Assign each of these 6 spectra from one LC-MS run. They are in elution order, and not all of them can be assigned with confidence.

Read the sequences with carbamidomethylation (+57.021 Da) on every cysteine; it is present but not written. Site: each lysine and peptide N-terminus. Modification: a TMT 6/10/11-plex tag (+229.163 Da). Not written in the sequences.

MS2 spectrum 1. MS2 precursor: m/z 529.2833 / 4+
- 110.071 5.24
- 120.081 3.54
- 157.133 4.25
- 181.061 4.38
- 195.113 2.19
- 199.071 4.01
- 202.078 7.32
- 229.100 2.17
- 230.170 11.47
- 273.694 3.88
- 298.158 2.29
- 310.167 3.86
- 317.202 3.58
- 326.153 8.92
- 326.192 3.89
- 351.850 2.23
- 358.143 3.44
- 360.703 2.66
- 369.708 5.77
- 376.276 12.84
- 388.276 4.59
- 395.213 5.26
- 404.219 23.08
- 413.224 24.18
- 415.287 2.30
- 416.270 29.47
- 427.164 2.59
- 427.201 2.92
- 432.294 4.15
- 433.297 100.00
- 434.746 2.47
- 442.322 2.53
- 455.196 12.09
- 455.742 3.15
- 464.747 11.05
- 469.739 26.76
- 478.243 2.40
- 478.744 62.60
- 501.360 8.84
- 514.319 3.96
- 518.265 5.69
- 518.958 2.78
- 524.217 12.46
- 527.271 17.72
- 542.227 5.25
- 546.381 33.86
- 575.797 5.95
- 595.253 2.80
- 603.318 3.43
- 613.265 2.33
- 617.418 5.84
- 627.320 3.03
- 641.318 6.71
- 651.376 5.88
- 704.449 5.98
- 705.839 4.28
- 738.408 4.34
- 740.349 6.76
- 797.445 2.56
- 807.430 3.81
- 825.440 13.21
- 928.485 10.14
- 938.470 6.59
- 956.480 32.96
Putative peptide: GLGGHSSMPPMESAIGK (confidence 0.99)
Peak assignments:
- 110.071 5.24 "H immonium"
- 120.081 3.54 "none"
- 157.133 4.25 "none"
- 181.061 4.38 "none"
- 195.113 2.19 "int PP"
- 199.071 4.01 "none"
- 202.078 7.32 "none"
- 229.100 2.17 "int MP"
- 230.170 11.47 "whole tag"
- 273.694 3.88 "y3++"
- 298.158 2.29 "none"
- 310.167 3.86 "none"
- 317.202 3.58 "none"
- 326.153 8.92 "int MPP"
- 326.192 3.89 "b5++"
- 351.850 2.23 "none"
- 358.143 3.44 "int PME"
- 360.703 2.66 "b6-H2O++"
- 369.708 5.77 "b6++"
- 376.276 12.84 "y1+"
- 388.276 4.59 "none"
- 395.213 5.26 "none"
- 404.219 23.08 "b7-H2O++"
- 413.224 24.18 "b7++"
- 415.287 2.30 "y2-H2O+"
- 416.270 29.47 "y2-NH3+"
- 427.164 2.59 "none"
- 427.201 2.92 "none"
- 432.294 4.15 "none"
- 433.297 100.00 "y2+"
- 434.746 2.47 "none"
- 442.322 2.53 "none"
- 455.196 12.09 "int PPME"
- 455.742 3.15 "none"
- 464.747 11.05 "none"
- 469.739 26.76 "b8-H2O++"
- 478.243 2.40 "none"
- 478.744 62.60 "b8++"
- 501.360 8.84 "none"
- 514.319 3.96 "b4+"
- 518.265 5.69 "b9-H2O++"
- 518.958 2.78 "none"
- 524.217 12.46 "none"
- 527.271 17.72 "b9++"
- 542.227 5.25 "int PPMES"
- 546.381 33.86 "y3+"
- 575.797 5.95 "b10++"
- 595.253 2.80 "none"
- 603.318 3.43 "none"
- 613.265 2.33 "int PPMESA"
- 617.418 5.84 "y4+"
- 627.320 3.03 "none"
- 641.318 6.71 "b11++"
- 651.376 5.88 "b5+"
- 704.449 5.98 "y5+"
- 705.839 4.28 "b12++"
- 738.408 4.34 "b6+"
- 740.349 6.76 "b13-H2O++"
- 797.445 2.56 "a7+"
- 807.430 3.81 "b7-H2O+"
- 825.440 13.21 "b7+"
- 928.485 10.14 "a8+"
- 938.470 6.59 "b8-H2O+"
- 956.480 32.96 "b8+"

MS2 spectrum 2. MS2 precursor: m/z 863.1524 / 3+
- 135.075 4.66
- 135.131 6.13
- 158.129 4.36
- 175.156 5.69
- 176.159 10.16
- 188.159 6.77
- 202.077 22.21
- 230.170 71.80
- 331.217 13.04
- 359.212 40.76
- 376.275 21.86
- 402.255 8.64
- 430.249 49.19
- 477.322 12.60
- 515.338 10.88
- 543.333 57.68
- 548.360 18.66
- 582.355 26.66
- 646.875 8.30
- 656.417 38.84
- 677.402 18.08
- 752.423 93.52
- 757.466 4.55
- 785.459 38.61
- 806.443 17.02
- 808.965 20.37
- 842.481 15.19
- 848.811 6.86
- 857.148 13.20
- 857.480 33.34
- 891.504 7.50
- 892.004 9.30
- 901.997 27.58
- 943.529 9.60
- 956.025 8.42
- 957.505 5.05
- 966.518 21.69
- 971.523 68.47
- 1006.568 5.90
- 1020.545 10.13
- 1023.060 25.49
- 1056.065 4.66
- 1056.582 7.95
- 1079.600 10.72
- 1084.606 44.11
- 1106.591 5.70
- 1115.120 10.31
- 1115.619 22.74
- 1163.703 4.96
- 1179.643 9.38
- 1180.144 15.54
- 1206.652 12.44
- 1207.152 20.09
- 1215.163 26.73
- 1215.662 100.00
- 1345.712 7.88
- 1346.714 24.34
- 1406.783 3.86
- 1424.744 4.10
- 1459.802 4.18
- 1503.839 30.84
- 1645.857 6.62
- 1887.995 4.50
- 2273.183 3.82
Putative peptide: EAILEGEIPNEKEEATK (confidence 0.99)
Peak assignments:
- 135.075 4.66 "none"
- 135.131 6.13 "none"
- 158.129 4.36 "none"
- 175.156 5.69 "none"
- 176.159 10.16 "none"
- 188.159 6.77 "none"
- 202.077 22.21 "none"
- 230.170 71.80 "whole tag"
- 331.217 13.04 "a1+"
- 359.212 40.76 "b1+"
- 376.275 21.86 "y1+"
- 402.255 8.64 "a2+"
- 430.249 49.19 "b2+"
- 477.322 12.60 "y2+"
- 515.338 10.88 "a3+"
- 543.333 57.68 "b3+"
- 548.360 18.66 "y3+"
- 582.355 26.66 "y6++"
- 646.875 8.30 "y7++"
- 656.417 38.84 "b4+"
- 677.402 18.08 "y4+"
- 752.423 93.52 "y9++"
- 757.466 4.55 "a5+"
- 785.459 38.61 "b5+"
- 806.443 17.02 "y5+"
- 808.965 20.37 "y10++"
- 842.481 15.19 "b6+"
- 848.811 6.86 "none"
- 857.148 13.20 "prec-H2O+++"
- 857.480 33.34 "prec-NH3+++"
- 891.504 7.50 "b12++"
- 892.004 9.30 "b12++ isotope"
- 901.997 27.58 "y12++"
- 943.529 9.60 "a7+"
- 956.025 8.42 "b13++"
- 957.505 5.05 "y13-H2O++"
- 966.518 21.69 "y13++"
- 971.523 68.47 "b7+"
- 1006.568 5.90 "none"
- 1020.545 10.13 "b14++"
- 1023.060 25.49 "y14++"
- 1056.065 4.66 "b15++"
- 1056.582 7.95 "none"
- 1079.600 10.72 "y15++"
- 1084.606 44.11 "b8+"
- 1106.591 5.70 "b16++"
- 1115.120 10.31 "y16++"
- 1115.619 22.74 "y16++ isotope"
- 1163.703 4.96 "y6+"
- 1179.643 9.38 "none"
- 1180.144 15.54 "none"
- 1206.652 12.44 "none"
- 1207.152 20.09 "none"
- 1215.163 26.73 "none"
- 1215.662 100.00 "none"
- 1345.712 7.88 "none"
- 1346.714 24.34 "none"
- 1406.783 3.86 "y8+"
- 1424.744 4.10 "b11+"
- 1459.802 4.18 "none"
- 1503.839 30.84 "y9+"
- 1645.857 6.62 "none"
- 1887.995 4.50 "none"
- 2273.183 3.82 "none"

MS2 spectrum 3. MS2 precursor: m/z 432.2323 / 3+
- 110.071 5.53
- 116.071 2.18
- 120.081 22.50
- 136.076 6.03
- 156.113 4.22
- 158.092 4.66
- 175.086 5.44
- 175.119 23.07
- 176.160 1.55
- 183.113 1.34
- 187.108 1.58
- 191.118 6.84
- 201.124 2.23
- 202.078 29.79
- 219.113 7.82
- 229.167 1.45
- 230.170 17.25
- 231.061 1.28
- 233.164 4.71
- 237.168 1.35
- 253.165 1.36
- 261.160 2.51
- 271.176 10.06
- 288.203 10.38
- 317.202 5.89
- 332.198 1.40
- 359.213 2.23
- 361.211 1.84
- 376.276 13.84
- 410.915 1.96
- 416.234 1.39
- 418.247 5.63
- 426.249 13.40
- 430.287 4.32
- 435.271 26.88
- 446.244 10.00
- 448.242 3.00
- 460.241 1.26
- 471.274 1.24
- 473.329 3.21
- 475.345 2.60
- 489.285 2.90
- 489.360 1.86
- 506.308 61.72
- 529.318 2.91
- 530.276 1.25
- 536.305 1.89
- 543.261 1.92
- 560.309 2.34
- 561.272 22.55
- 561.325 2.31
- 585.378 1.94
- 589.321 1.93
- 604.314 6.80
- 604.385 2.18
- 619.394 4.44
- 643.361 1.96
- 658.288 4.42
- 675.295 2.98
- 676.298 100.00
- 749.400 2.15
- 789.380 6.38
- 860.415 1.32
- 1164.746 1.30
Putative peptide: SEDDIAFLR (confidence 0.50) or SEDDLAFLR (confidence 0.50)
These differ only by I and L, which have the same mass.
Peak assignments, taking the likeliest candidate:
- 110.071 5.53 "none"
- 116.071 2.18 "none"
- 120.081 22.50 "F immonium"
- 136.076 6.03 "none"
- 156.113 4.22 "none"
- 158.092 4.66 "y1-NH3+"
- 175.086 5.44 "none"
- 175.119 23.07 "y1+"
- 176.160 1.55 "none"
- 183.113 1.34 "none"
- 187.108 1.58 "none"
- 191.118 6.84 "int AF-CO"
- 201.124 2.23 "none"
- 202.078 29.79 "none"
- 219.113 7.82 "int AF"
- 229.167 1.45 "none"
- 230.170 17.25 "whole tag"
- 231.061 1.28 "int DD"
- 233.164 4.71 "int FL-CO"
- 237.168 1.35 "none"
- 253.165 1.36 "none"
- 261.160 2.51 "int FL"
- 271.176 10.06 "y2-NH3+"
- 288.203 10.38 "y2+"
- 317.202 5.89 "b1+"
- 332.198 1.40 "int IAF"
- 359.213 2.23 "none"
- 361.211 1.84 "none"
- 376.276 13.84 "none"
- 410.915 1.96 "none"
- 416.234 1.39 "none"
- 418.247 5.63 "a2+"
- 426.249 13.40 "none"
- 430.287 4.32 "none"
- 435.271 26.88 "y3+"
- 446.244 10.00 "b2+"
- 448.242 3.00 "none"
- 460.241 1.26 "none"
- 471.274 1.24 "none"
- 473.329 3.21 "none"
- 475.345 2.60 "none"
- 489.285 2.90 "y4-NH3+"
- 489.360 1.86 "none"
- 506.308 61.72 "y4+"
- 529.318 2.91 "none"
- 530.276 1.25 "none"
- 536.305 1.89 "none"
- 543.261 1.92 "b3-H2O+"
- 560.309 2.34 "none"
- 561.272 22.55 "b3+"
- 561.325 2.31 "none"
- 585.378 1.94 "none"
- 589.321 1.93 "none"
- 604.314 6.80 "none"
- 604.385 2.18 "none"
- 619.394 4.44 "y5+"
- 643.361 1.96 "none"
- 658.288 4.42 "b4-H2O+"
- 675.295 2.98 "none"
- 676.298 100.00 "b4+"
- 749.400 2.15 "none"
- 789.380 6.38 "b5+"
- 860.415 1.32 "b6+"
- 1164.746 1.30 "none"

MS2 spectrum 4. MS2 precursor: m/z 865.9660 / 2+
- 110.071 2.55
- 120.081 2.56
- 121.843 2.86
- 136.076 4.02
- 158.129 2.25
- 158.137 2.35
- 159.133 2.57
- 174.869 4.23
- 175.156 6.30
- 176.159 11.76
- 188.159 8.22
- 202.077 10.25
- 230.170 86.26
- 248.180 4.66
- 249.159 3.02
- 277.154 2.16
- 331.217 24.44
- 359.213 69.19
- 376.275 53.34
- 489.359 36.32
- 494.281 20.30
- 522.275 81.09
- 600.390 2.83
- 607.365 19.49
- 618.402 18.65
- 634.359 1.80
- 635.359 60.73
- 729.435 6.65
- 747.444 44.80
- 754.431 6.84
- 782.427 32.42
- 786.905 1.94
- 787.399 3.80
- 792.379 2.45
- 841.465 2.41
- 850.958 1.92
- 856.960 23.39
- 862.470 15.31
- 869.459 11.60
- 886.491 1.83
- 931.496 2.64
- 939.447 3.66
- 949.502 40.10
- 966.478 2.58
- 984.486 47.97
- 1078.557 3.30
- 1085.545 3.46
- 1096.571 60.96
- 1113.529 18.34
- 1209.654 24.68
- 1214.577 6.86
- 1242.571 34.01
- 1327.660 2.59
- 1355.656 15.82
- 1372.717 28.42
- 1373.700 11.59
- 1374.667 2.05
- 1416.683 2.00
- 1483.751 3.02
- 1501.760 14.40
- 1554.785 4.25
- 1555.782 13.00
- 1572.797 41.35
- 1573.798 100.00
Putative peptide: EYIFSDEELK (confidence 0.99)
Peak assignments:
- 110.071 2.55 "none"
- 120.081 2.56 "F immonium"
- 121.843 2.86 "none"
- 136.076 4.02 "Y immonium"
- 158.129 2.25 "none"
- 158.137 2.35 "none"
- 159.133 2.57 "none"
- 174.869 4.23 "none"
- 175.156 6.30 "none"
- 176.159 11.76 "none"
- 188.159 8.22 "none"
- 202.077 10.25 "none"
- 230.170 86.26 "whole tag"
- 248.180 4.66 "none"
- 249.159 3.02 "int YI-CO"
- 277.154 2.16 "int YI"
- 331.217 24.44 "a1+"
- 359.213 69.19 "b1+"
- 376.275 53.34 "y1+"
- 489.359 36.32 "y2+"
- 494.281 20.30 "a2+"
- 522.275 81.09 "b2+"
- 600.390 2.83 "y3-H2O+"
- 607.365 19.49 "a3+"
- 618.402 18.65 "y3+"
- 634.359 1.80 "none"
- 635.359 60.73 "b3+"
- 729.435 6.65 "y4-H2O+"
- 747.444 44.80 "y4+"
- 754.431 6.84 "a4+"
- 782.427 32.42 "b4+"
- 786.905 1.94 "none"
- 787.399 3.80 "none"
- 792.379 2.45 "none"
- 841.465 2.41 "a5+"
- 850.958 1.92 "none"
- 856.960 23.39 "prec-H2O++"
- 862.470 15.31 "y5+"
- 869.459 11.60 "b5+"
- 886.491 1.83 "none"
- 931.496 2.64 "y6-H2O+"
- 939.447 3.66 "none"
- 949.502 40.10 "y6+"
- 966.478 2.58 "b6-H2O+"
- 984.486 47.97 "b6+"
- 1078.557 3.30 "y7-H2O+"
- 1085.545 3.46 "none"
- 1096.571 60.96 "y7+"
- 1113.529 18.34 "b7+"
- 1209.654 24.68 "y8+"
- 1214.577 6.86 "a8+"
- 1242.571 34.01 "b8+"
- 1327.660 2.59 "a9+"
- 1355.656 15.82 "b9+"
- 1372.717 28.42 "y9+"
- 1373.700 11.59 "none"
- 1374.667 2.05 "none"
- 1416.683 2.00 "none"
- 1483.751 3.02 "none"
- 1501.760 14.40 "none"
- 1554.785 4.25 "none"
- 1555.782 13.00 "none"
- 1572.797 41.35 "none"
- 1573.798 100.00 "none"

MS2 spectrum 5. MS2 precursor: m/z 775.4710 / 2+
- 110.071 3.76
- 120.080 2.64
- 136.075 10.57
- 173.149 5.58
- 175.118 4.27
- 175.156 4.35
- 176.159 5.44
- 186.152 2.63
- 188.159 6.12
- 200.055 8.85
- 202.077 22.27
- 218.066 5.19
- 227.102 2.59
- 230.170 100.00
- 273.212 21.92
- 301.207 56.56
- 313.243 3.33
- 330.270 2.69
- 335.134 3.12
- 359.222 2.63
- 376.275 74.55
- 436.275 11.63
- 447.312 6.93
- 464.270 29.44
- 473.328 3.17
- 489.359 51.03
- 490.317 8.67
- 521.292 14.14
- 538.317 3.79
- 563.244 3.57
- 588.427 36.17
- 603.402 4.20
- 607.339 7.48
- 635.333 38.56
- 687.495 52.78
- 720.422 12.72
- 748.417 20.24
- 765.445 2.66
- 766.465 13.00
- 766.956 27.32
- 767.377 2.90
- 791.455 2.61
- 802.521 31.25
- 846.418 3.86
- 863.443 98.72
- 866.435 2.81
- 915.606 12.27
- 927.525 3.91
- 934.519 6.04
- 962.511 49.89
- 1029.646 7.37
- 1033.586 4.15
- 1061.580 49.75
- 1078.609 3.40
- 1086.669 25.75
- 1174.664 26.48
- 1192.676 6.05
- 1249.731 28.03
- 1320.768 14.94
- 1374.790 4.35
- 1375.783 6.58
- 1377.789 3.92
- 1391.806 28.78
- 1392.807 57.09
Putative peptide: AYGNIDVVIK (confidence 0.65) or AYGNIDVIVK (confidence 0.05)
The order of two neighbouring residues is in doubt.
Peak assignments, taking the likeliest candidate:
- 110.071 3.76 "none"
- 120.080 2.64 "none"
- 136.075 10.57 "Y immonium"
- 173.149 5.58 "none"
- 175.118 4.27 "none"
- 175.156 4.35 "none"
- 176.159 5.44 "none"
- 186.152 2.63 "none"
- 188.159 6.12 "none"
- 200.055 8.85 "none"
- 202.077 22.27 "none"
- 218.066 5.19 "none"
- 227.102 2.59 "none"
- 230.170 100.00 "whole tag"
- 273.212 21.92 "a1+"
- 301.207 56.56 "b1+"
- 313.243 3.33 "none"
- 330.270 2.69 "none"
- 335.134 3.12 "int YGN"
- 359.222 2.63 "none"
- 376.275 74.55 "y1+"
- 436.275 11.63 "a2+"
- 447.312 6.93 "none"
- 464.270 29.44 "b2+"
- 473.328 3.17 "none"
- 489.359 51.03 "y2+"
- 490.317 8.67 "none"
- 521.292 14.14 "b3+"
- 538.317 3.79 "none"
- 563.244 3.57 "none"
- 588.427 36.17 "y3+"
- 603.402 4.20 "none"
- 607.339 7.48 "a4+"
- 635.333 38.56 "b4+"
- 687.495 52.78 "y4+"
- 720.422 12.72 "a5+"
- 748.417 20.24 "b5+"
- 765.445 2.66 "none"
- 766.465 13.00 "prec-H2O++"
- 766.956 27.32 "prec-NH3++"
- 767.377 2.90 "none"
- 791.455 2.61 "none"
- 802.521 31.25 "y5+"
- 846.418 3.86 "b6-NH3+"
- 863.443 98.72 "b6+"
- 866.435 2.81 "none"
- 915.606 12.27 "y6+"
- 927.525 3.91 "none"
- 934.519 6.04 "a7+"
- 962.511 49.89 "b7+"
- 1029.646 7.37 "y7+"
- 1033.586 4.15 "a8+"
- 1061.580 49.75 "b8+"
- 1078.609 3.40 "none"
- 1086.669 25.75 "y8+"
- 1174.664 26.48 "b9+"
- 1192.676 6.05 "none"
- 1249.731 28.03 "y9+"
- 1320.768 14.94 "none"
- 1374.790 4.35 "none"
- 1375.783 6.58 "none"
- 1377.789 3.92 "none"
- 1391.806 28.78 "none"
- 1392.807 57.09 "none"

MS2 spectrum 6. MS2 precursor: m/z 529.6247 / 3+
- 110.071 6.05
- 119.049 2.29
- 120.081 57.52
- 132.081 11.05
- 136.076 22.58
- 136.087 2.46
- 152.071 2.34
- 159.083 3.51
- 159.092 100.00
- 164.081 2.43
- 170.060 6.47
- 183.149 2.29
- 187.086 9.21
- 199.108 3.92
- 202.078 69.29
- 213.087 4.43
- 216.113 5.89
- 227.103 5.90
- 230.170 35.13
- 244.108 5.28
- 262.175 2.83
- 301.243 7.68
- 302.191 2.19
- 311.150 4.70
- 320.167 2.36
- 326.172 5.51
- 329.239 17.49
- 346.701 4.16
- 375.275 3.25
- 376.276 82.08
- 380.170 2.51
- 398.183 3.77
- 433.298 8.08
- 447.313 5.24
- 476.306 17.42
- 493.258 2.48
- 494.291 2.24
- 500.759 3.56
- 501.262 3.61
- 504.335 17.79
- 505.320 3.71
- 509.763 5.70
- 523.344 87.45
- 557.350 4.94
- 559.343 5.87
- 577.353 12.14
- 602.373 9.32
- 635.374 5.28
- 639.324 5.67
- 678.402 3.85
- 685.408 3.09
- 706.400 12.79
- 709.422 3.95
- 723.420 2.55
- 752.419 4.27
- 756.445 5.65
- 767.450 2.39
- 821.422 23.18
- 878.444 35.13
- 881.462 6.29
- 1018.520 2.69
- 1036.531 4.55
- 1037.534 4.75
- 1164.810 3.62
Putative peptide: VFTEDGWFK (confidence 0.98)
Peak assignments:
- 110.071 6.05 "none"
- 119.049 2.29 "none"
- 120.081 57.52 "F immonium"
- 132.081 11.05 "none"
- 136.076 22.58 "none"
- 136.087 2.46 "none"
- 152.071 2.34 "none"
- 159.083 3.51 "none"
- 159.092 100.00 "W immonium"
- 164.081 2.43 "none"
- 170.060 6.47 "none"
- 183.149 2.29 "none"
- 187.086 9.21 "none"
- 199.108 3.92 "none"
- 202.078 69.29 "none"
- 213.087 4.43 "none"
- 216.113 5.89 "int GW-CO"
- 227.103 5.90 "none"
- 230.170 35.13 "whole tag"
- 244.108 5.28 "int GW"
- 262.175 2.83 "y2++"
- 301.243 7.68 "a1+"
- 302.191 2.19 "none"
- 311.150 4.70 "none"
- 320.167 2.36 "none"
- 326.172 5.51 "none"
- 329.239 17.49 "b1+"
- 346.701 4.16 "y3-NH3++"
- 375.275 3.25 "none"
- 376.276 82.08 "y1+"
- 380.170 2.51 "none"
- 398.183 3.77 "none"
- 433.298 8.08 "none"
- 447.313 5.24 "none"
- 476.306 17.42 "b2+"
- 493.258 2.48 "none"
- 494.291 2.24 "none"
- 500.759 3.56 "none"
- 501.262 3.61 "none"
- 504.335 17.79 "none"
- 505.320 3.71 "none"
- 509.763 5.70 "none"
- 523.344 87.45 "y2+"
- 557.350 4.94 "none"
- 559.343 5.87 "b3-H2O+"
- 577.353 12.14 "b3+"
- 602.373 9.32 "none"
- 635.374 5.28 "none"
- 639.324 5.67 "none"
- 678.402 3.85 "a4+"
- 685.408 3.09 "none"
- 706.400 12.79 "b4+"
- 709.422 3.95 "y3+"
- 723.420 2.55 "none"
- 752.419 4.27 "none"
- 756.445 5.65 "none"
- 767.450 2.39 "none"
- 821.422 23.18 "b5+"
- 878.444 35.13 "b6+"
- 881.462 6.29 "y5+"
- 1018.520 2.69 "none"
- 1036.531 4.55 "none"
- 1037.534 4.75 "none"
- 1164.810 3.62 "none"

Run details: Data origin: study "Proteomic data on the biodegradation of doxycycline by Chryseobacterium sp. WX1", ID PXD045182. Taxon: Chryseobacterium sp. P567. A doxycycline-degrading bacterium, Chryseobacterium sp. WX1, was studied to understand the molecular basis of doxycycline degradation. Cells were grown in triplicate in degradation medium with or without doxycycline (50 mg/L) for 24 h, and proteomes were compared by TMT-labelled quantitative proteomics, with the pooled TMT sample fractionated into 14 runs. Recorded for this sample: strain: WX1; material: cells; time: 24 h; medium: doxycycline degradation medium. The digesting enzyme was trypsin. Fragment spectra were generated by HCD and measured on Orbitrap Exploris 480.